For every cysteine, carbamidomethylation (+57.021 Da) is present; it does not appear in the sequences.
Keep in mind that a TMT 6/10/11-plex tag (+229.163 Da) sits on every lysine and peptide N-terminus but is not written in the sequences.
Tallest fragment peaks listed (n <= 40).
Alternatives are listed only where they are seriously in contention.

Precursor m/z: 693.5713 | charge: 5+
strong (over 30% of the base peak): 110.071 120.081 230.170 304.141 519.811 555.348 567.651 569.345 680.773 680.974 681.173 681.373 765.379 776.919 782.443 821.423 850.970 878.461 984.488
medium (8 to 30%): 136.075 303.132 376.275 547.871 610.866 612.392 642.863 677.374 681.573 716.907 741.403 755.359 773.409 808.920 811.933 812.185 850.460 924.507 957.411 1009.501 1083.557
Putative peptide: LVRPEVDVM(ox)CTAFHDNE(-h2o)ETFLKK
Posterior probability: 15%
Not ruled out: LVRPEVDVM(ox)CTAFHD(-h2o)NEETFLKK - 15%; LVRPEVDVM(ox)CTAFHDNEE(-h2o)TFLKK - 5%
Same sequence; the site is what is uncertain.
Measured neutral mass: 3462.820 Da
Annotated peaks (top candidate):
110.07  imm(H)
120.08  imm(F)
230.17  cleaved tag
376.28  y1
519.81  b7 2+
547.87  y5 2+
567.65  y10 3+
569.35  b8 2+
612.39  y6 2+
642.86  b9 2+
680.77  parent-CH4SO 5+
680.97  parent-CH4SO 5+ isotope
681.17  parent-CH4SO 5+ 2nd isotope
681.37  parent-CH4SO 5+ 3rd isotope
773.41  b11 2+
782.44  y9 2+
808.92  b12 2+
850.97  y10 2+
924.51  y11 2+

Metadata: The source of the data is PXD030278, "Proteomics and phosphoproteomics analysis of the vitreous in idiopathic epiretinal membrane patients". The sample originates from Homo sapiens. Digestion: trypsin. The instrument in this experiment was Orbitrap Exploris 480; ions were fragmented by HCD.